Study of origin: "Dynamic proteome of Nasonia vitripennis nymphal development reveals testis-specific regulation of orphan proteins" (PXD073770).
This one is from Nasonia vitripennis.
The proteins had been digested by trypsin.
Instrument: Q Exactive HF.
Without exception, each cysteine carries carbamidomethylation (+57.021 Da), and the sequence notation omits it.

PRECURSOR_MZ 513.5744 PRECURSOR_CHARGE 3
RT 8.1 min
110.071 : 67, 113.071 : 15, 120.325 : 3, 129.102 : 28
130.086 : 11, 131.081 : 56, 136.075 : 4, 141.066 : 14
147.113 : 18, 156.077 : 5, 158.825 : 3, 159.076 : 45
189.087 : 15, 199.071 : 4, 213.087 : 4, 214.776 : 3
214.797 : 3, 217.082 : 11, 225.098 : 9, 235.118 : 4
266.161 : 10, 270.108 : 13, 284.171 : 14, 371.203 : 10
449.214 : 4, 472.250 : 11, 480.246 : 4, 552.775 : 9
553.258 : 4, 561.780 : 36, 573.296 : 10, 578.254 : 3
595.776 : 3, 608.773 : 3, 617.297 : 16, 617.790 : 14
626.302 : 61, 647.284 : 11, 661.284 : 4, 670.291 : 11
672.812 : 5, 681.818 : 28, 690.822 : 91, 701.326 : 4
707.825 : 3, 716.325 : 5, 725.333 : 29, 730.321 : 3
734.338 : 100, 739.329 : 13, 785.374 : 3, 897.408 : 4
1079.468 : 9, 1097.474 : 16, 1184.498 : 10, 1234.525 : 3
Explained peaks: 147.11 = y(1)+ +K; 284.17 = y(2)+ +H; 371.20 = y(3)+ +S; 472.25 = y(4)+ +T; 573.30 = y(5)+ +T; 480.25 = y(8)++ +RET; 561.78 = y(9)++ +Y; 626.30 = y(10)++ +E; 690.82 = y(11)++ +E; 734.34 = y(12)++ +S; 159.08 = b(2)+ +AS; 129.10 = y(1)-H2O+; 130.09 = y(1)-NH3+; 266.16 = y(2)-H2O+; 785.37 = y(7)-H2O+; 552.78 = y(9)-H2O++; 617.30 = y(10)-H2O++; 617.79 = y(10)-NH3++; 681.82 = y(11)-H2O++; 725.33 = y(12)-H2O++; 141.07 = b(2)-H2O+; 270.11 = b(3)-H2O+; 131.08 = a(2)+; 189.09 = internal TS; 199.07 = internal SE-H2O; 217.08 = internal SE; 225.10 = internal SH; 449.21 = internal EYR; 578.25 = internal EEYR; 110.07 = imm(H); 136.08 = imm(Y)
Proposed peptide: ASEEYRETTTSHK (confidence 99%)
PTMs: none | Error: +0.3 ppm | Matched intensity: 83% | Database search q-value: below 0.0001 | Neutral mass: 1537.701 Da | Order not fixed by the main ion series: R6-T8